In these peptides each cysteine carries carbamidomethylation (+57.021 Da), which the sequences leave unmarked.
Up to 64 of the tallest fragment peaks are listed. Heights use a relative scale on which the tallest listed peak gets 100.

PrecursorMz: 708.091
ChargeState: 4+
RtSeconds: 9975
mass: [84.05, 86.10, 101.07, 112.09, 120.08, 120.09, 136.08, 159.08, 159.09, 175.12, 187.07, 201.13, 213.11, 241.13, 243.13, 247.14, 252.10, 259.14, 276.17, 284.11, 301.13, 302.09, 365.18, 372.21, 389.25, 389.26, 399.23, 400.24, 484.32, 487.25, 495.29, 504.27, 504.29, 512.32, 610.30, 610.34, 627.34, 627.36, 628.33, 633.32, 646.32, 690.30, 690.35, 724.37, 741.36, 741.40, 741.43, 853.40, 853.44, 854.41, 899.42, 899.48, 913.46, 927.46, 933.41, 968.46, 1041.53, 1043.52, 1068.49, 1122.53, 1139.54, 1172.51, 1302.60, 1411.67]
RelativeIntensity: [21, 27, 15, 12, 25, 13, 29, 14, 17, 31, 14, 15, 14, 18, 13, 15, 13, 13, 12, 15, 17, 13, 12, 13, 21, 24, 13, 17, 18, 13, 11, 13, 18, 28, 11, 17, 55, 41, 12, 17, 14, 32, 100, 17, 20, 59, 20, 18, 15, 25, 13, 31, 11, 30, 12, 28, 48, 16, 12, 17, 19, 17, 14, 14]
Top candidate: REILDNWNMFVGSQATNYGEDLTR
Chance of being right: 99%
Not ruled out: -
Formula: C122H185N35O41S
Explained intensity: 62%
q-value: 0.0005
Protein: reticulocalbin 3 L homeolog isoform X1 (rcn3.L, A0A8J0T8K1)
Organism: Xenopus laevis
Peak identities: 175.12 = y1 +R, 276.17 = y2 +T, 389.25 = y3 +L, 504.27 = y4 +D, 633.32 = y5 +E, 690.35 = y6 +G, 853.40 = y7 +Y, 1068.49 = y9 +TN, 1139.54 = y10 +A, 1411.67 = y13 +GSQ, 399.23 = b3 +REI, 512.32 = b4 +L, 627.34 = b5 +D, 741.40 = b6 +N, 927.46 = b7 +W, 1041.53 = b8 +N, 1172.51 = b9 +M, 259.14 = y2-NH3, 372.21 = y3-NH3, 487.25 = y4-NH3, 1122.53 = y10-NH3, 495.29 = b4-NH3, 610.34 = b5-NH3, 724.37 = b6-NH3, 1302.60 = b10-NH3, 484.32 = a4, 899.48 = a7, 187.07 = int. GE, 243.13 = int. EI, 247.14 = int. FV, 301.13 = int. NW, 302.09 = int. GED, 86.10 = Imm-L/I, 112.09 = Imm-R-NH3, 136.08 = Imm-Y, 159.09 = Imm-W

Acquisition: The specimen is from Xenopus laevis. Proteome analysis of blastocoel fluid from Xenopus laevis embryos to identify secreted proteins, using sensitive nanoLC-MS/MS with miniaturized spray columns. Proteins were cut into peptides with trypsin.